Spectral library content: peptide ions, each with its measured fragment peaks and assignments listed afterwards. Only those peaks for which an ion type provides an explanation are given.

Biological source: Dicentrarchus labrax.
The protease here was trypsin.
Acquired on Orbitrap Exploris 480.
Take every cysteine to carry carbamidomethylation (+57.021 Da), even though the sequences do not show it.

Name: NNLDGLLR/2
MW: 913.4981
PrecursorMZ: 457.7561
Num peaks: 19
158.092 5 y1-NH3
175.119 47 y1
201.098 9 a2
212.066 32 b2-NH3
229.093 51 b2
271.176 18 y2-NH3
284.197 4 int(GLL)
286.139 5 int(LDG)
288.203 19 y2
325.150 9 b3-NH3
342.177 8 b3
401.287 6 y3
441.282 8 y4-NH3
449.243 4 prec-NH3(2+)
555.325 7 y5-H2O
573.335 100 y5
686.419 61 y6
783.436 11 y7-NH3
800.463 9 y7
Estimated probability: 99%

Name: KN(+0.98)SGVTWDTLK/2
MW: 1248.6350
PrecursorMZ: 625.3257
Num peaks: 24
129.102 100 y1-H2O
130.086 18 y1-NH3
147.113 39 y1
226.118 15 b2-H2O
227.101 8 b2-NH3
244.130 16 b2
260.197 11 y2
361.244 19 y3
403.161 8 int(TWD)
459.260 6 a5
476.273 9 y4
487.254 9 b5
588.306 7 b6
616.321 9 prec-H2O(2+)
616.814 18 prec-NH3(2+)
662.349 11 y5
763.398 23 y6
889.404 14 b8
919.491 12 y8
972.444 8 b9-H2O
990.459 10 b9
1006.518 37 y9
1103.538 10 b10
1121.547 45 y10
Estimated probability: 99%

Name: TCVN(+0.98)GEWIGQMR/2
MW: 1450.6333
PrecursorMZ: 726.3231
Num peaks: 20
133.043 5 imm(C(cam))
159.092 13 imm(W)
175.119 13 y1
232.111 11 int(CV-CO)
234.090 18 a2
260.107 4 int(CV)
262.086 77 b2
302.098 4 int(N(+0.98)GE)
306.160 5 y2
361.155 6 b3
488.180 4 int(N(+0.98)GEW)
491.240 35 y4
604.326 17 y5
790.404 27 y6
919.448 9 y7
976.467 35 y8
1073.489 5 y9-H2O
1074.474 10 y9-NH3
1091.494 100 y9
1190.562 57 y10
Estimated probability: 99%

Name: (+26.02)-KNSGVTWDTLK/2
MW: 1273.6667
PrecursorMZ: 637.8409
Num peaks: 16
127.123 16 a1
129.102 100 y1-H2O
130.086 22 y1-NH3
147.113 45 y1
155.118 37 b1
159.092 16 imm(W)
260.197 16 y2
361.245 17 y3
512.282 13 b5
613.330 15 b6
629.330 61 prec-NH3(2+)
763.402 15 y6
914.435 15 b8
1006.523 19 y9
1015.480 10 b9
1120.558 18 y10
Estimated probability: 90%